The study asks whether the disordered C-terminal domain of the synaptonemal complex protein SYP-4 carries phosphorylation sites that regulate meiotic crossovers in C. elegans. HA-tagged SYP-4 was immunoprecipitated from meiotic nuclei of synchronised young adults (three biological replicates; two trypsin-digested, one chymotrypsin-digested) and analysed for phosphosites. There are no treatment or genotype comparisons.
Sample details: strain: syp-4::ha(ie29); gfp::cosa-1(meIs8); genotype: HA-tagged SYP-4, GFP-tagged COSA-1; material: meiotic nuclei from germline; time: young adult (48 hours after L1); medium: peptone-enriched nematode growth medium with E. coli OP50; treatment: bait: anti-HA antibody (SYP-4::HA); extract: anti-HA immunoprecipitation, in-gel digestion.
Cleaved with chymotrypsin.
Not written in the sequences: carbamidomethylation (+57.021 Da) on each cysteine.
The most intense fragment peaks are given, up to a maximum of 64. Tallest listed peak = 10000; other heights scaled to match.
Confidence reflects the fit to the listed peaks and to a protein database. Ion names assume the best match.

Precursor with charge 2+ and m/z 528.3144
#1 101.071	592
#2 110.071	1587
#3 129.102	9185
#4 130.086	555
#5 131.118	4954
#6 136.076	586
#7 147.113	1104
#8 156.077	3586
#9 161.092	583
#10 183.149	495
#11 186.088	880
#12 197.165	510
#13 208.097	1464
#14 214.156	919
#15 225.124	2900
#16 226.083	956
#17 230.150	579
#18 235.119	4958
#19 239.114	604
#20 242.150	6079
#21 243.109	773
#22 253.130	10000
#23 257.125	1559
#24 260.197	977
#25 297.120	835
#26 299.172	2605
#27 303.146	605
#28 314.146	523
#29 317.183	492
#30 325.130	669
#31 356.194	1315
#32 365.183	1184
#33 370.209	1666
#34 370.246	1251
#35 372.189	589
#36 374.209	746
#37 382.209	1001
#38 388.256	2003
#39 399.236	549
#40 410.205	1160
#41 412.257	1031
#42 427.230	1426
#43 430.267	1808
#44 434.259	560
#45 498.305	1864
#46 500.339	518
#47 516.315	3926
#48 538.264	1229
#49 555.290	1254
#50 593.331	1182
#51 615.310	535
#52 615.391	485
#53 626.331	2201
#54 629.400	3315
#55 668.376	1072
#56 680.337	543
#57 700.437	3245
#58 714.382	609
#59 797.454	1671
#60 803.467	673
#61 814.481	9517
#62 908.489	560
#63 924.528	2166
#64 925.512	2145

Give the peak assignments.
  101.071 Q immonium
  129.102 y1-H2O
  130.086 y1-NH3
  147.113 y1
  214.156 a2
  225.124 b2-NH3
  242.150 b2
  260.197 y2
  299.172 internal NAI
  314.146 internal QNA
  356.194 b3
  370.209 internal IQQ
  370.246 y3-H2O
  388.256 y3
  399.236 a4
  410.205 b4-NH3
  427.230 b4
  498.305 y4-H2O
  516.315 y4
  629.400 y5
  668.376 b6
  700.437 y6
  797.454 y7-NH3
  814.481 y7
  925.512 y8-NH3

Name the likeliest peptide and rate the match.
LQNAIQQLK, probability 99%

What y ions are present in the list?
y1, y2, y3, y4, y5, y6 and y7.